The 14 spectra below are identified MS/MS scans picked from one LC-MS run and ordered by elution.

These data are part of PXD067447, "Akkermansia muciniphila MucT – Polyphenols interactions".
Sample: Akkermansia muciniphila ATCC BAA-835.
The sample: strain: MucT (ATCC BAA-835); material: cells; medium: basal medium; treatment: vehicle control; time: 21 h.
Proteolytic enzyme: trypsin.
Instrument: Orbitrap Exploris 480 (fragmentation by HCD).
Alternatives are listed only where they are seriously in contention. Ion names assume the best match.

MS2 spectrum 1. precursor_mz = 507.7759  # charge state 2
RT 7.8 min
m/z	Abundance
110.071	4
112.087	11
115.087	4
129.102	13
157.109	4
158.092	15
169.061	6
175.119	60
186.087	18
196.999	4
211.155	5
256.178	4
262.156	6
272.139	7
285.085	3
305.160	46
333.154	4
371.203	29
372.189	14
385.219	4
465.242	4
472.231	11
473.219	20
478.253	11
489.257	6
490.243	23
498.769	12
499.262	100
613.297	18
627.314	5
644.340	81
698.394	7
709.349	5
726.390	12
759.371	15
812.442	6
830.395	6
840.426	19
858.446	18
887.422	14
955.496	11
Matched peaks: 112.087 R-NH3 immonium, 157.109 y1-H2O, 158.092 y1-NH3, 175.119 y1, 256.178 b2, 272.139 y2-NH3, 371.203 b3, 385.219 y3-NH3, 498.769 p-H2O²⁺, 499.262 p-NH3²⁺, 613.297 b5, 627.314 y5-NH3, 644.340 y5, 698.394 a6, 709.349 b6-NH3, 726.390 b6, 759.371 y6, 812.442 a7, 840.426 b7, 858.446 y7
Possible sequences: {"RVDNQLNR": "99%"}

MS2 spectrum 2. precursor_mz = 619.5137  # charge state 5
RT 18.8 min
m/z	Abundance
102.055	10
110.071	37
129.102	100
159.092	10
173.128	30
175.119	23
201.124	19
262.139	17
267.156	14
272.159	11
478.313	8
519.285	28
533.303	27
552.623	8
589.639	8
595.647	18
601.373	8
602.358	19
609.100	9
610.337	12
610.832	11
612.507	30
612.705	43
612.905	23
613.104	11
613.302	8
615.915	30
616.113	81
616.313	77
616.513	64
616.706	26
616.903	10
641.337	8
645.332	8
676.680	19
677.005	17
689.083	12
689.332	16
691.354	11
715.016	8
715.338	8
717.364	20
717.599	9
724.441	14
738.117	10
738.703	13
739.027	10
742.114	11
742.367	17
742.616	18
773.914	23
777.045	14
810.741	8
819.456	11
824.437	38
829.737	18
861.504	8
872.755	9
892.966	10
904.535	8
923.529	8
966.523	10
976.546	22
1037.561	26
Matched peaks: 102.055 E immonium, 110.071 H immonium, 129.102 y1-H2O, 159.092 W immonium, 267.156 y4²⁺, 478.313 b4, 533.303 y4, 595.647 y16³⁺, 615.915 p-H2O⁵⁺, 616.113 p-NH3⁵⁺, 616.313 p-NH3⁵⁺ 13C, 616.513 p-NH3⁵⁺ 13C2, 676.680 y18³⁺, 715.016 y19³⁺, 717.364 y13²⁺, 738.703 y20³⁺, 773.914 y14²⁺, 777.045 y21³⁺, 824.437 y15²⁺, 829.737 y23³⁺, 872.755 y24³⁺, 892.966 y16²⁺
Possible sequences: {"KVIHEGTDADGWHTLTVRAEAGTDTREK": "90%"}
Probable co-eluting peptide: TVAFKASSALKD, 2+, precursor 619.34. Ions: 201.124 b2, 262.139 y2, 272.159 b3, 819.456 y8, 966.523 y9, 976.546 b10, 1037.561 y10

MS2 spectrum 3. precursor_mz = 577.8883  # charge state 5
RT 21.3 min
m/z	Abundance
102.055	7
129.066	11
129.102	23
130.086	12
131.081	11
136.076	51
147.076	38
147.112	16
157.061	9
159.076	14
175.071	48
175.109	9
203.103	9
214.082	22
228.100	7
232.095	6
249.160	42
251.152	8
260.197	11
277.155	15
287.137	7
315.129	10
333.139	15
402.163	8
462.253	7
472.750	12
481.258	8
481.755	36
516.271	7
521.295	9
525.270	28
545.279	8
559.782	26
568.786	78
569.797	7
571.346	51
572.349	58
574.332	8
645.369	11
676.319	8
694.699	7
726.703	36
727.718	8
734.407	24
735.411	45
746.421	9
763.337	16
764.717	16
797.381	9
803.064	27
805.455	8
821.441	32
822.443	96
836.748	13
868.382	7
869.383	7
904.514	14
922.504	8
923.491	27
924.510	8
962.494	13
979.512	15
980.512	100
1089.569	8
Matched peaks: 102.055 E immonium, 129.102 y1-H2O, 130.086 y1-NH3, 136.076 Y immonium, 147.112 y1, 249.160 a2, 277.155 b2, 574.332 y6, 645.369 y7, 726.703 y20³⁺, 746.421 y8, 764.717 y21³⁺, 803.064 y22³⁺, 836.748 y23³⁺, 1089.569 y20²⁺
Possible sequences: {"LYTTDNPNVLRMEYKDDATAGNGAKK": "90%"}
Probable co-eluting peptide: SSGTSYPDVLK, 2+, precursor 577.29. Ions: 175.071 b2, 232.095 b3, 260.197 y2, 333.139 b4, 571.346 y5, 734.407 y6, 821.441 y7, 979.512 y9

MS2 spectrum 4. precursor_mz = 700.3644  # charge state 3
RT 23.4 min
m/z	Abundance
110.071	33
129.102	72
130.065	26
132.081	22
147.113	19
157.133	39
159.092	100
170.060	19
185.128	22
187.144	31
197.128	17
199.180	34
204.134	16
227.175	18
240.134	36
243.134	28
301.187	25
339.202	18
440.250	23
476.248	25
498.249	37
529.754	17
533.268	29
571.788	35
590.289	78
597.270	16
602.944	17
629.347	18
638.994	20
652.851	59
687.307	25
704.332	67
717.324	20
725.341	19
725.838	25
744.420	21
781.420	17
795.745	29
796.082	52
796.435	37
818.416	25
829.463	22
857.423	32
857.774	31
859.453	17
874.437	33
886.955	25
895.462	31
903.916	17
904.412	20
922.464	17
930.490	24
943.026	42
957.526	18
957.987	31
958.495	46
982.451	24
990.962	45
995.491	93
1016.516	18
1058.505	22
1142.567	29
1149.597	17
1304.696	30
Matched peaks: 110.071 H immonium, 157.133 a2, 185.128 b2, 571.788 y10²⁺, 638.994 y17³⁺, 744.420 y6, 818.416 y14²⁺, 859.453 y7, 886.955 y15²⁺, 922.464 y16²⁺, 930.490 y8, 957.526 b9, 957.987 y17²⁺, 958.495 y17²⁺ 13C, 1142.567 y10
Possible sequences: {"AIAAHLKDHPDADVDELIR": "90%"}
Probable co-eluting peptide: WGGSEKGHVNYPHWSTVGLNGGGGGTGK, 4+, precursor 699.84. Ions: 147.113 y1, 204.134 y2, 476.248 y6, 533.268 y7, 590.289 y8, 704.332 y9, 874.437 y11

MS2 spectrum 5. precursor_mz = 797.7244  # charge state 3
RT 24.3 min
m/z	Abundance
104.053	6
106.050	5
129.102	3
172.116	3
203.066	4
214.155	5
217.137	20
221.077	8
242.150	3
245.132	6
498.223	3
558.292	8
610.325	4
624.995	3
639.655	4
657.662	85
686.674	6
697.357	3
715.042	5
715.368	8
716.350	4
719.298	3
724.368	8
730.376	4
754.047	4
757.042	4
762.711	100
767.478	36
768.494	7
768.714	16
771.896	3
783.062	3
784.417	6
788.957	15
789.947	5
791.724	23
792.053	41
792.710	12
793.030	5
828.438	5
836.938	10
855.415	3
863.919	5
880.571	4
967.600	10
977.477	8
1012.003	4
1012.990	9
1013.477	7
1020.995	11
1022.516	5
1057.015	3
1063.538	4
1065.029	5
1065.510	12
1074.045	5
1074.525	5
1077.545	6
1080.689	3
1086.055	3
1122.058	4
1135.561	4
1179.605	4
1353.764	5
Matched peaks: 104.053 M immonium, 106.050 y1, 203.066 y2-H2O, 217.137 a2, 221.077 y2, 245.132 b2, 716.350 y18³⁺, 719.298 b6, 754.047 y19³⁺, 771.896 b12²⁺, 791.724 p-H2O³⁺, 792.053 p-NH3³⁺, 828.438 y14-NH3²⁺, 836.938 y14²⁺, 977.477 b16-NH3²⁺, 1020.995 b17-NH3²⁺, 1065.029 y18-H2O²⁺, 1065.510 y18-NH3²⁺, 1077.545 b18-NH3²⁺, 1086.055 b18²⁺, 1122.058 y19-NH3²⁺
Possible sequences: {"MLTEEDQRRINREAIDSLDS": "90%"}

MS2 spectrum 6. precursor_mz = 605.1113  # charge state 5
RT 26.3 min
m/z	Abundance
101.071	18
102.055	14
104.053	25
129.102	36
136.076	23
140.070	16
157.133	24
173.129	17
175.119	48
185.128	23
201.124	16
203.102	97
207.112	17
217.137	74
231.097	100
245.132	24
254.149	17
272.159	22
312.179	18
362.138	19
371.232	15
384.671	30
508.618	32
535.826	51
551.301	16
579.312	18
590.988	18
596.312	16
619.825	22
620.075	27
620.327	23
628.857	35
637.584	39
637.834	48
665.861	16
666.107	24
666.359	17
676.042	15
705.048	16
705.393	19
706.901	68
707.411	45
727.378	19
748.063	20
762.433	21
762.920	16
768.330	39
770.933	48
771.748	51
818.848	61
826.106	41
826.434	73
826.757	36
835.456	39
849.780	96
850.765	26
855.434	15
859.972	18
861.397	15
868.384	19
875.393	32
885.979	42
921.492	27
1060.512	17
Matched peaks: 101.071 Q immonium, 102.055 E immonium, 104.053 M immonium, 136.076 Y immonium, 175.119 y1, 203.102 a2, 231.097 b2, 362.138 b3, 384.671 y6²⁺, 676.042 y17³⁺, 705.048 y18³⁺, 748.063 y19³⁺, 768.330 y6, 771.748 y20³⁺, 849.780 y22³⁺, 859.972 y14²⁺
Possible sequences: {"TEMIAYAESHGIPIRQSLKKPYSMDR": "90%"}

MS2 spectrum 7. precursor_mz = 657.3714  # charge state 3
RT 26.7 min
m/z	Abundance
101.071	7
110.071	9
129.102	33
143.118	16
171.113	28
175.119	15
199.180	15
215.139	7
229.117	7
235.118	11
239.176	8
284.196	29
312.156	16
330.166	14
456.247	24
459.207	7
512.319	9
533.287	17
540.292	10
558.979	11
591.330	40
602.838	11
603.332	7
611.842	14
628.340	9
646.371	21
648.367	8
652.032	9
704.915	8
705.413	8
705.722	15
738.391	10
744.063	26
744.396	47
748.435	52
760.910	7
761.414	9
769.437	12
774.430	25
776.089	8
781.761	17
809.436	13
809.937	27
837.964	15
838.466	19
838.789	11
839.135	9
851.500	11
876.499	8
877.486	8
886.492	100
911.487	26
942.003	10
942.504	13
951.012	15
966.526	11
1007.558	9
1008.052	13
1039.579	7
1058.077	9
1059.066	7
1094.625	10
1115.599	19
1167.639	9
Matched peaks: 101.071 Q immonium, 175.119 y1, 512.319 b4, 602.838 b10-H2O²⁺, 603.332 b10-NH3²⁺, 611.842 b10²⁺, 748.435 y6, 851.500 b7, 876.499 y7, 966.526 b8, 1094.625 b9
Possible sequences: {"IRLEPIEDKQPSIYLR": "90%"}
Probable co-eluting peptide: IGLIDTLEPHELKQKHQIAGMVR, 4+, precursor 657.37. Ions: 171.113 b2, 284.196 b3, 533.287 y5, 646.371 y6, 774.430 y7, 911.487 y8, 1039.579 y9, 1167.639 y10

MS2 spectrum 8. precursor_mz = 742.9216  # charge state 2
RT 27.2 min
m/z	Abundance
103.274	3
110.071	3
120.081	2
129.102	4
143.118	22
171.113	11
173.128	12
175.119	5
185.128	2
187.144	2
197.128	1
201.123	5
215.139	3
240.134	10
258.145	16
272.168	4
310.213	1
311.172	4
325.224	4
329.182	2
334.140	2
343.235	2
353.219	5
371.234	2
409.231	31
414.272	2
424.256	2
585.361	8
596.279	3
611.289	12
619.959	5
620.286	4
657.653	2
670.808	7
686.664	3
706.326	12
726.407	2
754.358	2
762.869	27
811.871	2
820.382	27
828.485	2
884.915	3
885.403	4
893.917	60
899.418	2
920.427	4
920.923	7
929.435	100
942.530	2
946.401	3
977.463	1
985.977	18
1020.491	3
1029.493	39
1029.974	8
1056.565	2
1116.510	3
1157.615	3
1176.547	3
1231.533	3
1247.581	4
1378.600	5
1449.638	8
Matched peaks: 129.102 y1-H2O, 187.144 a2, 197.128 b2-H2O, 215.139 b2, 310.213 b3-H2O, 371.234 y7²⁺, 585.361 y5, 828.485 y8, 942.530 y9, 1056.565 y10, 1157.615 y11
Possible sequences: {"LTITNNSGVPVELK": "90%"}
Probable co-eluting peptide: GLSIAFDLATHRGYDSDHPR, 3+, precursor 743.37. Ions: 171.113 b2, 175.119 y1, 258.145 b3, 409.231 y3, 611.289 y5, 946.401 y8

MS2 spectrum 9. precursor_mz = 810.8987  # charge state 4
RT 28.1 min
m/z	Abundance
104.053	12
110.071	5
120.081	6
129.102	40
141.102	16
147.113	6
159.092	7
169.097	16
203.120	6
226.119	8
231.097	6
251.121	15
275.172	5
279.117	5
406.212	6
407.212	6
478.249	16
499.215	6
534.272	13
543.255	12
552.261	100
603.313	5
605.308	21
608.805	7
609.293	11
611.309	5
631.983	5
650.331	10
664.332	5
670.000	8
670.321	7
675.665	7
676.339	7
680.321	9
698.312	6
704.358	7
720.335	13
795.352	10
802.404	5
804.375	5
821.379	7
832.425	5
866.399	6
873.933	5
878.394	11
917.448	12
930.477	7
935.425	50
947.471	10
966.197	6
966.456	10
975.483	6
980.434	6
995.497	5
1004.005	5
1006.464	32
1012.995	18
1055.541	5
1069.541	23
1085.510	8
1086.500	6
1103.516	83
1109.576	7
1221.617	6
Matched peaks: 104.053 M immonium, 120.081 F immonium, 129.102 y1-H2O, 141.102 int(PA-CO), 147.113 y1, 159.092 W immonium, 169.097 int(PA), 226.119 int(PAG), 231.097 int(TE), 251.121 a2, 275.172 y2, 279.117 b2, 406.212 y3, 407.212 b3, 478.249 b4, 499.215 int(PAGGTD), 534.272 y5, 543.255 y12-H2O²⁺, 552.261 y12²⁺, 605.308 y6, 608.805 y13²⁺, 609.293 b5, 611.309 b11²⁺, 631.983 b16³⁺, 675.665 b17³⁺, 680.321 b6, 720.335 y7, 795.352 b7, 821.379 y8, 832.425 b14²⁺, 866.399 b8, 878.394 y9, 935.425 y10, 947.471 b16²⁺, 980.434 b9, 1006.464 y11, 1012.995 b17²⁺, 1069.541 b18²⁺, 1085.510 y12-H2O, 1086.500 y12-NH3, 1103.516 y12, 1221.617 b11
Possible sequences: {"FMKAMADANKIKWQTEMLPAGGTDAGAMQK": "98%"}

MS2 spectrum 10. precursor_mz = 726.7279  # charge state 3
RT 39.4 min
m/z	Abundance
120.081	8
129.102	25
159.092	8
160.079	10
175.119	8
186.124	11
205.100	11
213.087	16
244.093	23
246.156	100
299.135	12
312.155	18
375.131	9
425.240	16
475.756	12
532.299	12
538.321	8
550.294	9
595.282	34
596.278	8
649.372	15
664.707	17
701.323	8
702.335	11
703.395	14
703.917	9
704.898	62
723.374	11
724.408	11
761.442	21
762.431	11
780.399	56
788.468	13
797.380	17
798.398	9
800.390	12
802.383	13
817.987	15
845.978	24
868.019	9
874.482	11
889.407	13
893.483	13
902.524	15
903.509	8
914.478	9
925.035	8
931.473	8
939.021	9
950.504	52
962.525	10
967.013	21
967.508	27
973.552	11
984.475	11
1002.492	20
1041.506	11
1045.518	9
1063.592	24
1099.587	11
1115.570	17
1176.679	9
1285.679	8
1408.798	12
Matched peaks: 175.119 y1, 186.124 int(GK), 244.093 b3, 246.156 y2, 375.131 b4, 475.756 y9²⁺, 532.299 y10²⁺, 595.282 y5, 664.707 y19³⁺, 723.374 y6, 724.408 y14²⁺, 780.399 y7, 788.468 y15²⁺, 802.383 b8, 845.978 y16²⁺, 889.407 b9, 893.483 y8, 902.524 y17²⁺, 950.504 y9, 967.013 b19²⁺, 967.508 b19²⁺ 13C, 984.475 b10-H2O, 1002.492 b10, 1063.592 y10, 1115.570 b11, 1176.679 y11, 1285.679 b13
Possible sequences: {"ADGMLDKASILLGLGKYADAR": "99%"}

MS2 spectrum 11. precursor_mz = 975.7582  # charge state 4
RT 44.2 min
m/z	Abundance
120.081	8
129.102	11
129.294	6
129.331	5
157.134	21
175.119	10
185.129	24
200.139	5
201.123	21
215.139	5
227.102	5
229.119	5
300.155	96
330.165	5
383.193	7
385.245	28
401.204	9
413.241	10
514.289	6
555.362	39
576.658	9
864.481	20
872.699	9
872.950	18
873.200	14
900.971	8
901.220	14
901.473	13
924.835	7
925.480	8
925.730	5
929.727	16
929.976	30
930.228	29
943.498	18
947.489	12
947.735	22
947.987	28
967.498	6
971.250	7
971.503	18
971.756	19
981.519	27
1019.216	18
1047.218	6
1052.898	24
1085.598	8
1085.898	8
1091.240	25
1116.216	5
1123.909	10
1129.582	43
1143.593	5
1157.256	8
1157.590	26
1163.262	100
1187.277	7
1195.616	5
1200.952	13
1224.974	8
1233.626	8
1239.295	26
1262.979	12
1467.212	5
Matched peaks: 120.081 F immonium, 157.134 a2, 175.119 y1, 185.129 b2, 201.123 int(DI-CO), 215.139 int(IT), 229.119 int(DI), 300.155 b3, 330.165 int(DIT), 383.193 int(DAPV), 385.245 a4, 401.204 int(ADIT), 413.241 b4, 514.289 b5, 555.362 y5, 576.658 y15³⁺, 864.481 y15²⁺, 900.971 y31⁴⁺, 901.220 y31⁴⁺ 13C, 901.473 y31⁴⁺ 13C2, 929.727 y32⁴⁺, 929.976 y32⁴⁺ 13C, 930.228 y32⁴⁺ 13C2, 943.498 y24³⁺, 947.489 y33⁴⁺, 947.735 y33⁴⁺ 13C, 947.987 y33⁴⁺ 13C2, 971.250 p-H2O⁴⁺, 971.503 p-NH3⁴⁺, 971.756 p-NH3⁴⁺ 13C, 981.519 y25³⁺, 1019.216 y26³⁺, 1052.898 y27³⁺, 1091.240 y28³⁺, 1129.582 y29³⁺, 1163.262 y30³⁺, 1200.952 y31³⁺, 1239.295 y32³⁺, 1262.979 y33³⁺
Possible sequences: {"IADITDDTLNGMIKQEWLDSFRERALTPDAPVLR": "90%"}

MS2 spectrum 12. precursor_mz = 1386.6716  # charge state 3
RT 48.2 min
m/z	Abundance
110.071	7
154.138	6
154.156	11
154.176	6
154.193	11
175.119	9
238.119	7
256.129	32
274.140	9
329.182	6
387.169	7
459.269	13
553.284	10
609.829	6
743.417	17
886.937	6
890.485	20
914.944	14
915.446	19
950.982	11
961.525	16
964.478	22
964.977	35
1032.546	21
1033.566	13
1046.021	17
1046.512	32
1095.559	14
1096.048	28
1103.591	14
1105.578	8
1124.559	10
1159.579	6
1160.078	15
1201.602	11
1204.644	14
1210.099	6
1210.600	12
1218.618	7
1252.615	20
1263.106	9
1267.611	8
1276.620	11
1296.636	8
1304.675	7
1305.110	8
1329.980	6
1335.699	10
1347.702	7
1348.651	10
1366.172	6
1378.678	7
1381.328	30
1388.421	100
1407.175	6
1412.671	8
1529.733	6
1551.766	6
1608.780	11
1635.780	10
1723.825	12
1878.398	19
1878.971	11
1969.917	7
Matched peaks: 110.071 H immonium, 175.119 y1, 256.129 b3-H2O, 274.140 b3, 329.182 int(VGAT), 387.169 b4-H2O, 459.269 y4, 743.417 y7, 890.485 y8, 914.944 b16²⁺, 915.446 b16²⁺ 13C, 961.525 y9, 964.478 b17²⁺, 964.977 b17²⁺ 13C, 1046.021 b18²⁺, 1103.591 y11, 1159.579 b21²⁺, 1160.078 b21²⁺ 13C, 1204.644 y12, 1210.099 b22²⁺, 1210.600 b22²⁺ 13C, 1335.699 y13, 1551.766 y15, 1608.780 y16
Possible sequences: {"ATTMPLVFQSRDWTHGVYVGATMGSEMTAAAFGNIGQVR": "90%"}

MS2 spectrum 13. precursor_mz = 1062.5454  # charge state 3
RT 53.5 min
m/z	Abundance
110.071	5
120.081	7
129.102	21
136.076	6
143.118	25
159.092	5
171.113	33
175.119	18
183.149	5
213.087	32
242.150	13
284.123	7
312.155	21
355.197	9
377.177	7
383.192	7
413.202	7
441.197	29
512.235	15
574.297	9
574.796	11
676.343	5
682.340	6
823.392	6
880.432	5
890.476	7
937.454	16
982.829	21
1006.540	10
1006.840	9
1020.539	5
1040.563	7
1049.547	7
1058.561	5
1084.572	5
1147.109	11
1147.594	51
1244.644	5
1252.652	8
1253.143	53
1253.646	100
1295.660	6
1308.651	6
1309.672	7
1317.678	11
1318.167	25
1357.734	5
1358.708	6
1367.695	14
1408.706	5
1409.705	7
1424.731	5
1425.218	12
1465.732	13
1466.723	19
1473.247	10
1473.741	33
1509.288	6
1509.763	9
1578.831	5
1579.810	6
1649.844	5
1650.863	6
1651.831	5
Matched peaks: 120.081 F immonium, 143.118 a2, 159.092 W immonium, 171.113 b2, 175.119 y1, 242.150 b3, 284.123 int(APD), 312.155 int(PDV), 377.177 y3, 383.192 int(VAPD), 441.197 int(PDVE), 574.297 y10²⁺, 574.796 y10²⁺ 13C, 676.343 y5, 682.340 b7, 880.432 y7, 937.454 y8, 1147.594 y10, 1252.652 y24²⁺, 1308.651 y25-NH3²⁺, 1408.706 y13, 1409.705 y13 13C, 1465.732 y14, 1466.723 y14 13C, 1649.844 y16
Possible sequences: {"AVAPDVEPDGISWAKALGGGFPIGGFWISDR": "90%"}

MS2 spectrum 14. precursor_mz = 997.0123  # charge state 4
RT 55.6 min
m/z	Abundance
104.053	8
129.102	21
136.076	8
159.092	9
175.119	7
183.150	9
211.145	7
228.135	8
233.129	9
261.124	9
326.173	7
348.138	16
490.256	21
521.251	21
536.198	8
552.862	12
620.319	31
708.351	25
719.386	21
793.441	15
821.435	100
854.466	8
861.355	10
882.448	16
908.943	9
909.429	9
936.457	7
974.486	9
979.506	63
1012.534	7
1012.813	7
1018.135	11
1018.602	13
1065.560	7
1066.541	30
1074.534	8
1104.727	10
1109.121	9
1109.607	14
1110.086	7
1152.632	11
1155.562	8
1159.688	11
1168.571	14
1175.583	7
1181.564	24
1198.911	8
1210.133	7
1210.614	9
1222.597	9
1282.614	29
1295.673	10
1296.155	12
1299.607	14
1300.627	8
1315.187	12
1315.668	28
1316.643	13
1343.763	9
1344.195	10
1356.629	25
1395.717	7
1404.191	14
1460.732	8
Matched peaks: 104.053 M immonium, 136.076 Y immonium, 175.119 y1, 183.150 int(IP-CO), 211.145 int(IP), 261.124 y4²⁺, 326.173 int(PLD), 348.138 int(PFC), 490.256 y8²⁺, 521.251 y4, 536.198 int(PFCMG), 620.319 y5, 708.351 b6, 719.386 y6, 793.441 a7, 821.435 b7, 882.448 y7, 979.506 y8, 1065.560 b9, 1066.541 y9, 1109.121 y20²⁺, 1152.632 y21²⁺, 1168.571 b10, 1181.564 y10, 1210.133 y22²⁺, 1282.614 y11, 1295.673 b24²⁺, 1299.607 b11, 1315.187 y24²⁺, 1356.629 b12, 1395.717 y12, 1460.732 y27²⁺
Possible sequences: {"GRTMYVIPFCMGPLDSPLAKIGIEITDSPYVVTNMR": "99%"}